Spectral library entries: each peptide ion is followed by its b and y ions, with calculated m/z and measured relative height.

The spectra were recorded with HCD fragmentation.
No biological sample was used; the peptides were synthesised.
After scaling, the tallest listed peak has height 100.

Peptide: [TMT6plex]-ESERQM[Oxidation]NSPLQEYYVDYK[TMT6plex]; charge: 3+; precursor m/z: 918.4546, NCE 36
359.213, 9.5 b1
366.198, 6.3 b4²⁺
376.276, 38.1 y1
430.227, 1.6 b5²⁺
446.245, 4.8 b2
539.339, 100.0 y2
560.766, 1.6 b7²⁺
575.287, 9.5 b3
604.282, 6.3 b8²⁺
652.809, 1.6 b9²⁺
654.366, 54.0 y3
668.835, 1.6 y8²⁺
709.351, 6.3 b10²⁺
731.389, 4.8 b4
753.434, 47.6 y4
773.380, 14.3 b11²⁺
773.903, 6.3 y10²⁺
837.901, 19.0 b12²⁺
859.447, 6.3 b5
916.498, 36.5 y5
1000.965, 4.8 b14²⁺
1079.561, 28.6 y6
1090.038, 3.2 y15²⁺
1108.012, 4.8 b16²⁺
1207.557, 3.2 b8
1208.604, 17.5 y7
1336.662, 12.7 y8
1417.694, 3.2 b10
1449.746, 4.8 y9
1546.799, 6.3 y10

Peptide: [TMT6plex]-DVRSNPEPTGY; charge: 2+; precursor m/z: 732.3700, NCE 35
182.081, 18.0 y1
239.103, 12.0 y2
340.150, 18.0 y3
345.197, 69.0 b1
401.224, 24.0 b5²⁺
437.203, 69.0 y4
444.266, 5.0 b2
449.751, 18.0 b6²⁺
514.272, 100.0 b7²⁺
562.799, 26.0 b8²⁺
613.322, 20.0 b9²⁺
641.833, 30.0 b10²⁺
663.298, 6.0 y6
687.399, 5.0 b4
801.442, 11.0 b5
1020.474, 4.0 y9
1027.537, 30.0 b7
1119.543, 42.0 y10

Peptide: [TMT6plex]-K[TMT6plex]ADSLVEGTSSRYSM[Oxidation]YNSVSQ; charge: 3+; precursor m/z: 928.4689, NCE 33
147.076, 41.0 y1
234.108, 100.0 y2
333.177, 4.0 y3
387.250, 61.0 b3²⁺
420.209, 2.0 y4
430.766, 14.0 b4²⁺
487.308, 40.0 b5²⁺
536.842, 36.0 b6²⁺
587.428, 6.0 b1
601.363, 36.0 b7²⁺
629.874, 12.0 b8²⁺
680.398, 11.0 b9²⁺
723.914, 3.0 b10²⁺
773.492, 14.0 b3
927.012, 5.0 b13²⁺
970.528, 10.0 b14²⁺
973.608, 5.0 b5
1044.046, 8.0 b15²⁺
1072.677, 5.0 b6
1125.578, 8.0 b16²⁺
1182.599, 17.0 b17²⁺
1201.719, 4.0 b7
1226.115, 21.0 b18²⁺
1275.649, 17.0 b19²⁺

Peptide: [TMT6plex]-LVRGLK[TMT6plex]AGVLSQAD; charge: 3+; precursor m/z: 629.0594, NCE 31
134.045, 35.3 y1
205.082, 70.6 y2
299.716, 11.8 b3²⁺
333.140, 11.8 y3
420.173, 11.8 y4
442.323, 11.8 b2
598.916, 11.8 b7²⁺
627.427, 17.6 b8²⁺
676.961, 64.7 b9²⁺
733.503, 94.1 b10²⁺
771.962, 17.6 y13²⁺
777.019, 94.1 b11²⁺
841.048, 100.0 b12²⁺

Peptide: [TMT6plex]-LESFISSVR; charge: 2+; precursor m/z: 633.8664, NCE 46
175.119, 100.0 y1
274.187, 10.0 y2
343.254, 28.0 b1
361.219, 7.0 y3
448.251, 8.0 y4
472.297, 36.0 b2
559.329, 58.0 b3
561.336, 12.0 y5
706.397, 35.0 b4
708.404, 14.0 y6
795.436, 7.0 y7
819.481, 6.0 b5
906.513, 3.0 b6
924.479, 3.0 y8

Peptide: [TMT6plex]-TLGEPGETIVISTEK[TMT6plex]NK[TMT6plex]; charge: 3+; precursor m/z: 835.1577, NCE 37
331.218, 39.0 b1
376.276, 26.0 y1
424.292, 5.0 y3²⁺
444.302, 23.0 b2
488.813, 1.0 y4²⁺
490.319, 16.0 y2
501.323, 33.0 b3
539.337, 3.0 y5²⁺
582.853, 7.0 y6²⁺
630.366, 100.0 b4
639.395, 6.0 y7²⁺
688.929, 4.0 y8²⁺
727.419, 4.0 b5
745.471, 1.0 y9²⁺
784.440, 15.0 b6
795.995, 1.0 y10²⁺
847.577, 10.0 y3
913.483, 30.0 b7
937.554, 4.0 y13²⁺
976.619, 6.0 y4
1007.577, 8.0 b15²⁺
1014.531, 27.0 b8
1077.667, 8.0 y5
1127.615, 12.0 b9
1164.699, 24.0 y6
1226.683, 7.0 b10
1277.783, 14.0 y7
1339.767, 3.0 b11
1376.851, 9.0 y8
1489.935, 2.0 y9

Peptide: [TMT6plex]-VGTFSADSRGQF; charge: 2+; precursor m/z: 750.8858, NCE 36
166.086, 2.0 y1
294.145, 2.0 y2
329.239, 30.0 b1
351.166, 2.0 y3
386.260, 10.0 b2
487.308, 13.0 b3
507.267, 2.0 y4
575.806, 12.0 b9²⁺
594.299, 100.0 y5
604.317, 3.0 b10²⁺
634.376, 10.0 b4
668.346, 6.0 b11²⁺
709.326, 3.0 y6
721.408, 10.0 b5
780.363, 3.0 y7
792.445, 7.0 b6
867.396, 5.0 y8
907.472, 46.0 b7
994.504, 4.0 b8
1014.464, 4.0 y9
1115.512, 3.0 y10
1172.533, 16.0 y11

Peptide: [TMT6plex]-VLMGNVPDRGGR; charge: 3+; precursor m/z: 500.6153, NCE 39
175.119, 100.0 y1
223.135, 55.8 y4²⁺
232.140, 1.6 y2
289.162, 24.6 y3
329.175, 18.0 y6²⁺
329.239, 26.2 b1
378.709, 4.9 y7²⁺
435.731, 1.6 y8²⁺
442.323, 44.3 b2
445.263, 18.0 y4
464.241, 8.2 y9²⁺
529.762, 14.8 y10²⁺
573.363, 19.7 b3
586.304, 37.7 y11²⁺
606.342, 3.3 b9²⁺
630.385, 37.7 b4
634.853, 1.6 b10²⁺
663.364, 36.1 b11²⁺
744.428, 55.8 b5
843.496, 9.8 b6
927.476, 1.6 y9
1055.576, 3.3 b8

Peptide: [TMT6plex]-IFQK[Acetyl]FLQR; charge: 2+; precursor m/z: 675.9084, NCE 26
175.119, 60.0 y1
303.178, 8.0 y2
343.254, 100.0 b1
394.747, 24.0 b4²⁺
416.262, 7.0 y3
468.281, 11.0 b5²⁺
490.323, 17.0 b2
524.823, 4.0 b6²⁺
563.330, 8.0 y4
618.381, 15.0 b3
733.436, 12.0 y5
788.487, 19.0 b4
861.494, 11.0 y6
935.555, 18.0 b5
1008.562, 47.0 y7
1048.639, 19.0 b6
1176.698, 17.0 b7

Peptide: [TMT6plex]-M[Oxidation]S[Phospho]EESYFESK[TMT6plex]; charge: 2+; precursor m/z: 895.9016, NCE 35
376.276, 63.0 y1
377.206, 20.0 b1
463.308, 100.0 y2
592.350, 39.0 y3
739.419, 46.0 y4
902.482, 28.0 y5
989.514, 37.0 y6
1118.557, 22.0 y7
1247.599, 23.0 y8

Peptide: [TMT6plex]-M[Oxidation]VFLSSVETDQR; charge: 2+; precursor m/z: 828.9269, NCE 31
175.119, 8.0 y1
303.178, 100.0 y2
377.206, 9.0 b1
418.204, 1.0 y3
476.274, 6.0 b2
519.252, 10.0 y4
623.342, 7.0 b3
648.295, 3.0 y5
736.427, 7.0 b4
747.363, 3.0 y6
823.459, 6.0 b5
834.395, 5.0 y7
910.491, 4.0 b6
921.427, 16.0 y8
1009.559, 4.0 b7
1034.511, 12.0 y9
1138.602, 6.0 b8
1181.580, 20.0 y10
1280.648, 20.0 y11
1354.676, 27.0 b10
1482.735, 2.0 b11